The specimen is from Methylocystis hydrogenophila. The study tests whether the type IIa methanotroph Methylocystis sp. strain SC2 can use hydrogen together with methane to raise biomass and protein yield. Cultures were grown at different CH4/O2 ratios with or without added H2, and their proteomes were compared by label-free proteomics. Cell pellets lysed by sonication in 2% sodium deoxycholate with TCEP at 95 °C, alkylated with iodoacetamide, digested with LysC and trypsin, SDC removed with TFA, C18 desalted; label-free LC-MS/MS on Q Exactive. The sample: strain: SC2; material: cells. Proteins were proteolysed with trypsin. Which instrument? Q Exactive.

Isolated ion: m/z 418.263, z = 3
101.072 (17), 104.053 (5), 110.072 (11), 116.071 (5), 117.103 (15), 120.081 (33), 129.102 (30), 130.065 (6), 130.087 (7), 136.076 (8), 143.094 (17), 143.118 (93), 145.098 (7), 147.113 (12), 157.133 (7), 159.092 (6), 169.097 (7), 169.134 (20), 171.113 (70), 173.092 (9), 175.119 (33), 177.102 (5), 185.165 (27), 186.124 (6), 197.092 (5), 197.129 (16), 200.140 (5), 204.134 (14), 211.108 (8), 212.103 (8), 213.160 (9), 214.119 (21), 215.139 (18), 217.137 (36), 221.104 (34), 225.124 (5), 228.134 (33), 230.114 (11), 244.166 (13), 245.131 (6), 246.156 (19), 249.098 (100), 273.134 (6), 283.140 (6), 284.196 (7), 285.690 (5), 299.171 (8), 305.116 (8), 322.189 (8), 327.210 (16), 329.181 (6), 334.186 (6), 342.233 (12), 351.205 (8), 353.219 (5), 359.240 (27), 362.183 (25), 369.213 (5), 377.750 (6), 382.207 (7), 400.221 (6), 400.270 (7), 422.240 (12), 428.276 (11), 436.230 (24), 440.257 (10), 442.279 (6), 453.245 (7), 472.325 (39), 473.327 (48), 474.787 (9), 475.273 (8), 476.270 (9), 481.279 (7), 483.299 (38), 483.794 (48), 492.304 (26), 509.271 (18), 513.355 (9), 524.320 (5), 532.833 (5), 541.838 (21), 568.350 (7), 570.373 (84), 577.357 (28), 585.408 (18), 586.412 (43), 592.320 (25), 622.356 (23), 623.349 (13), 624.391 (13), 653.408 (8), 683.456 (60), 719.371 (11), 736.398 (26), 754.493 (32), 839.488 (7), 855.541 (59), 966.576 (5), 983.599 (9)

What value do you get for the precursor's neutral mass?
1251.767 Da; that is (m/z − 1.00728) times 3.

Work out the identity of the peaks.
143.118 [a2] | 570.373 [y5] | 171.113 [b2] | 683.456 [y6] | 855.541 [y8] | 483.794 [y9-17^2] | 483.299 [y9-18^2] | 754.493 [y7] | 129.102 [y1-18] | 577.357 [y11^2] | 492.304 [y9^2] | 541.838 [y10^2] | 101.072 [imm(Q)] | 244.166 [y2] | 342.233 [y6^2] | 147.113 [y1] | 428.276 [y8^2] | 513.355 [y4] | 983.599 [y9] | 299.171 [int AVQ] | 481.279 [b5-18] | 130.087 [y1-17] | 568.350 [y11-18^2] | 284.196 [int LGL] | 400.270 [y3] | 329.181 [int VQT] | 377.750 [y7^2] | 400.221 [int AVQT] | 966.576 [y9-17] | 285.690 [y5^2] | 532.833 [y10-18^2]

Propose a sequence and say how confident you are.
VAVQTALGLRPK (99%)